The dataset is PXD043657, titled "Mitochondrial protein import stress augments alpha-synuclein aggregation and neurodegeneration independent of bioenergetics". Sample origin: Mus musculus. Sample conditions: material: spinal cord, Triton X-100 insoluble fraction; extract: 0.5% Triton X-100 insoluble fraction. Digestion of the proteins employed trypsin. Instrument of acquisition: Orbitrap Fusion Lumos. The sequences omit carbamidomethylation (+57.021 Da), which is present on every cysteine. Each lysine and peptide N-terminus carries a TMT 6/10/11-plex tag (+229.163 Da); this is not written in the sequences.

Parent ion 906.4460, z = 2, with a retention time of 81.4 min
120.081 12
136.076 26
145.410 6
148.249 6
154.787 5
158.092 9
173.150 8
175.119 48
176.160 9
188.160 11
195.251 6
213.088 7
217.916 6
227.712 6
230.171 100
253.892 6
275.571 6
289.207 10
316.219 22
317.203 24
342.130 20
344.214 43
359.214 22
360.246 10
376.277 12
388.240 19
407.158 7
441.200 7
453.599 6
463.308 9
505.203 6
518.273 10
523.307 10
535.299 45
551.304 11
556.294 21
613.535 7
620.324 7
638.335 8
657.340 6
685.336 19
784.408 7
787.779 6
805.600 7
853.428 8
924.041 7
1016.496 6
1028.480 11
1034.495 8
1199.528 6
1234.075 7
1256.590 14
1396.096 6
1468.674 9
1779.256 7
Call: NPDEVSYAGDNFVR 99%
Theoretical neutral mass: 1810.8689 Da
Mass error: +4.7 ppm
Share of listed intensity explained: 62%
Bond coverage: 7 of 13
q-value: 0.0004
Protein match: Pre-mRNA-splicing factor SLU7 (Slu7, Q8BHJ9)
Precursor neutral mass: 1810.877 Da
Residues whose order the peaks leave open: P2-D3, S6-Y7, A8-D10, N11-V13
Fragment annotation:
- 120.081: F immonium
- 136.076: Y immonium
- 158.092: y1-NH3
- 175.119: y1
- 213.088: internal PD
- 230.171: cleaved tag
- 316.219: a1
- 342.130: internal PDE
- 344.214: b1
- 407.158: internal YAGD
- 441.200: internal PDEV
- 518.273: y4-NH3
- 535.299: y4
- 556.294: b3
- 657.340: a4
- 685.336: b4
- 784.408: b5
- 853.428: b6-H2O
- 1016.496: b7-H2O
- 1028.480: y9
- 1034.495: b7
- 1256.590: y11
- 1468.674: y13